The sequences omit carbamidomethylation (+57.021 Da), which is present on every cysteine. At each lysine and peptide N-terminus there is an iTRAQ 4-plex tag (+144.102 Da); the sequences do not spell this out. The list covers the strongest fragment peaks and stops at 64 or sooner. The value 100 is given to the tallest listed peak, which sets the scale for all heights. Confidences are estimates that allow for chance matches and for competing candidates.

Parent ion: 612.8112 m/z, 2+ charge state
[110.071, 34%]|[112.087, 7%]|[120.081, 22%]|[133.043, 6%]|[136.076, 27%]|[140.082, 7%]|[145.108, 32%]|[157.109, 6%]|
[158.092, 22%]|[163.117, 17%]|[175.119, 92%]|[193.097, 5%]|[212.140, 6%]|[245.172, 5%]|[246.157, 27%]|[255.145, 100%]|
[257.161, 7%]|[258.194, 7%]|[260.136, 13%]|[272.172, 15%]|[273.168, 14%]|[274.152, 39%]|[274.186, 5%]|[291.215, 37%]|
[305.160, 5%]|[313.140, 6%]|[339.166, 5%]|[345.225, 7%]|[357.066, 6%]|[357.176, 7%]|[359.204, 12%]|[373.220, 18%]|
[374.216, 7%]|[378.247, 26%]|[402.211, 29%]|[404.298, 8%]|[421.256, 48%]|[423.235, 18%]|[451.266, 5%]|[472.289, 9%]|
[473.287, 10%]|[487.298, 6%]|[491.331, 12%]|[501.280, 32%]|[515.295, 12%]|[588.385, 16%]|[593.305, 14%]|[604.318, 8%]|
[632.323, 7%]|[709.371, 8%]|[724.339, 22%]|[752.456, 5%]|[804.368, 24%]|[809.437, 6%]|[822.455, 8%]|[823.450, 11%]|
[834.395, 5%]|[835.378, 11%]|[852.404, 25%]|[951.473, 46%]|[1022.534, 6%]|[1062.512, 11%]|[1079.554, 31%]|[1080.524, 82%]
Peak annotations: 175.119 y1 +R; 274.186 y2 +V; 421.256 y3 +F; 593.305 y5 +GD; 724.339 y6 +M; 852.404 y7 +Q; 951.473 y8 +V; 274.152 b1 +E; 373.220 b2 +V; 501.280 b3 +Q; 632.323 b4 +M; 804.368 b6 +GD; 157.109 y1-H2O; 158.092 y1-NH3; 257.161 y2-NH3; 834.395 y7-H2O; 835.378 y7-NH3; 246.157 a1; 345.225 a2; 473.287 a3; 112.087 immonium R-NH3; 120.081 immonium F; 145.108 intact tag
Proposed peptide: EVQMGDFVR - 99%
Calculated monoisotopic mass: 1223.6090 Da; Cleavages seen: 7 of 8; Protein: Peptidyl-prolyl cis-trans isomerase FKBP10 (Fkbp10, Q61576); Residues: 57-65; Protein's organism: Mus musculus; Observed mass: 1223.608 Da

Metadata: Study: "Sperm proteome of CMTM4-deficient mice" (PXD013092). Organism of origin: Mus musculus. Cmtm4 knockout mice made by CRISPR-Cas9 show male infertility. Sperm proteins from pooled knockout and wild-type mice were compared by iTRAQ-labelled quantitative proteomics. The sample: material: sperm; itraq mix: Cmtm4 knockout and wild type. For digestion, trypsin was used. MS/MS acquired on Q Exactive.